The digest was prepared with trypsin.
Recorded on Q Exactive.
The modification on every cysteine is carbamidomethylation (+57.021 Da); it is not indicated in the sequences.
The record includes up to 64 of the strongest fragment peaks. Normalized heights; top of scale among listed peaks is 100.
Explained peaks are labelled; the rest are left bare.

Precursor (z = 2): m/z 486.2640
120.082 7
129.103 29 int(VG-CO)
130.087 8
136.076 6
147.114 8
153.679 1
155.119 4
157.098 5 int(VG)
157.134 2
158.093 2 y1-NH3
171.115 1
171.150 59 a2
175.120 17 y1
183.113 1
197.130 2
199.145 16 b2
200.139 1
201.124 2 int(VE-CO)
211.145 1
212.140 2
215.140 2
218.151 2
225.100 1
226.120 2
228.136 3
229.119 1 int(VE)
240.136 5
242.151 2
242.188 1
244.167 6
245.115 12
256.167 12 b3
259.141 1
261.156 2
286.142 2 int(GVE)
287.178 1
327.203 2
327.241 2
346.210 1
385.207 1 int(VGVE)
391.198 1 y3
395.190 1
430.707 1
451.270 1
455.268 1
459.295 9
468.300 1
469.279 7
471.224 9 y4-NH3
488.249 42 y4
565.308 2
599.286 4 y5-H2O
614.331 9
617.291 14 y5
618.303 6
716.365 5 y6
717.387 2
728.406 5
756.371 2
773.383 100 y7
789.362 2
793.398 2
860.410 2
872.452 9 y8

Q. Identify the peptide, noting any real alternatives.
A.
1. VVGVEPSER | firm, 99%

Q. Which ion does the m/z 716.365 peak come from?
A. Peak at m/z 716.365, assigned y6: the last 6 residues (VEPSER), charge 1+.

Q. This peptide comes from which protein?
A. S-sulfo-L-cysteine synthase (O-acetyl-L-serine-dependent), chloroplastic (CS26, O22682), residues 296 to 304.

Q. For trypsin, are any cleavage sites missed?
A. Missed cleavages: none.

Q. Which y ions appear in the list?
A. y1, y3, y4, y5, y6, y7 and y8.